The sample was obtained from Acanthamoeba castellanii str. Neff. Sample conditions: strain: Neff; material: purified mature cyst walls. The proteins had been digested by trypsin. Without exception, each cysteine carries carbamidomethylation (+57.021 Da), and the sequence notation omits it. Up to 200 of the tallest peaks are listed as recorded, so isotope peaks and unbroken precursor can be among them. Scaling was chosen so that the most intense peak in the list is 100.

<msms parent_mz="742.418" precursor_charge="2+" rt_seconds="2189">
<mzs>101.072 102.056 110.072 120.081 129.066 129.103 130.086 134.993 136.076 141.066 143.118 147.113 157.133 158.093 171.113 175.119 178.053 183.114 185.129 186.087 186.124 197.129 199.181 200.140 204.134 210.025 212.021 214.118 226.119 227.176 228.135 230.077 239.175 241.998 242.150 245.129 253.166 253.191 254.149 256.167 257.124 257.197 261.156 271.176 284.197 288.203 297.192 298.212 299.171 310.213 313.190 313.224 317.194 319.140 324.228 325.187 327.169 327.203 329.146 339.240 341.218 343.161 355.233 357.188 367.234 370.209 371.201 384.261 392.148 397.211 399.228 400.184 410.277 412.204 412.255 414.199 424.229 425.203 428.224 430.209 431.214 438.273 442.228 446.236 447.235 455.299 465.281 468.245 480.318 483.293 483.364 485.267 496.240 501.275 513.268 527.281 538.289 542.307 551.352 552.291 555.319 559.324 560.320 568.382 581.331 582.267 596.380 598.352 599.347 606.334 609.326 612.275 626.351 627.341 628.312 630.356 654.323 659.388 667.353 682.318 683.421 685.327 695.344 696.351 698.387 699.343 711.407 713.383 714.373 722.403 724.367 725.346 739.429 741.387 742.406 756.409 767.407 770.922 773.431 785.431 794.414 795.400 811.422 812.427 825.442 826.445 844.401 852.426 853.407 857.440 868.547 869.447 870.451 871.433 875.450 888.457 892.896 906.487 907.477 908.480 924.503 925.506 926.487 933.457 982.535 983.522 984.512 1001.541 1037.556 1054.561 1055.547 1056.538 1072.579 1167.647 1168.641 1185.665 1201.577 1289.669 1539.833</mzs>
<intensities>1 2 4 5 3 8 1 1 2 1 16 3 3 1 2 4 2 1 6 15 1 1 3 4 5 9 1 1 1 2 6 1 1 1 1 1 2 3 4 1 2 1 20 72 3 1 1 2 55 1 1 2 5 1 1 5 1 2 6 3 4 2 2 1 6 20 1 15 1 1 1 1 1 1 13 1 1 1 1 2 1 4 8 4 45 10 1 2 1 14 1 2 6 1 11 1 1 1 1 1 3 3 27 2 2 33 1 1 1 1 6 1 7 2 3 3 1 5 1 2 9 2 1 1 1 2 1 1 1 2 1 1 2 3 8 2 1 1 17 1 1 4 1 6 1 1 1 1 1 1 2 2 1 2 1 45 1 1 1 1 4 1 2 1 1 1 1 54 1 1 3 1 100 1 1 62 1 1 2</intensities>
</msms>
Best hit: AGGIIAIDNVLWGGK
Confidence: 99%
Competing matches: -
Formula: C68H110N18O19 | Monoisotopic mass: 1482.8195 Da | Bonds covered: 13 of 14 | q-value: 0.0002 | Protein match: CatecholO-methyltransferase domain containing protein 1, putative (ACA1_278110, L8H6V4) | Organism: Acanthamoeba castellanii | Neutral mass: 1482.821 Da | Residues whose order the peaks leave open: A1-G2
Matched peaks: 147.113 -> y1 | 204.134 -> y2 | 261.156 -> y3 | 447.235 -> y4 | 560.320 -> y5 | 659.388 -> y6 | 773.431 -> y7 | 888.457 -> y8 | 1001.541 -> y9 | 501.275 -> y9^2 | 1072.579 -> y10 | 1185.665 -> y11 | 129.066 -> b2 | 186.087 -> b3 | 299.171 -> b4 | 412.255 -> b5 | 483.293 -> b6 | 596.380 -> b7 | 711.407 -> b8 | 825.442 -> b9 | 129.103 -> y1-H2O | 130.086 -> y1-NH3 | 186.124 -> y2-H2O | 430.209 -> y4-NH3 | 756.409 -> y7-NH3 | 871.433 -> y8-NH3 | 983.522 -> y9-H2O | 984.512 -> y9-NH3 | 1054.561 -> y10-H2O | 1055.547 -> y10-NH3 | 1167.647 -> y11-H2O | 1168.641 -> y11-NH3 | 698.387 -> y14-NH3^2 | 465.281 -> b6-H2O | 101.072 -> a2 | 158.093 -> a3 | 271.176 -> a4 | 384.261 -> a5 | 455.299 -> a6 | 568.382 -> a7 | 143.118 -> internal-GI-CO | 157.133 -> internal-IA-CO | 171.113 -> internal-GI | 185.129 -> internal-IA | 199.181 -> internal-II-CO | 214.118 -> internal-NV | 227.176 -> internal-II | 228.135 -> internal-GGI | 230.077 -> internal-DN | 284.197 -> internal-GII | 298.212 -> internal-IIA | 327.203 -> internal-NVL | 329.146 -> internal-DNV | 341.218 -> internal-GGII | 343.161 -> internal-IDN | 355.233 -> internal-GIIA | 414.199 -> internal-AIDN | 442.228 -> internal-IDNV | 431.214 -> y4-NH3 13C | 826.445 -> b9 13C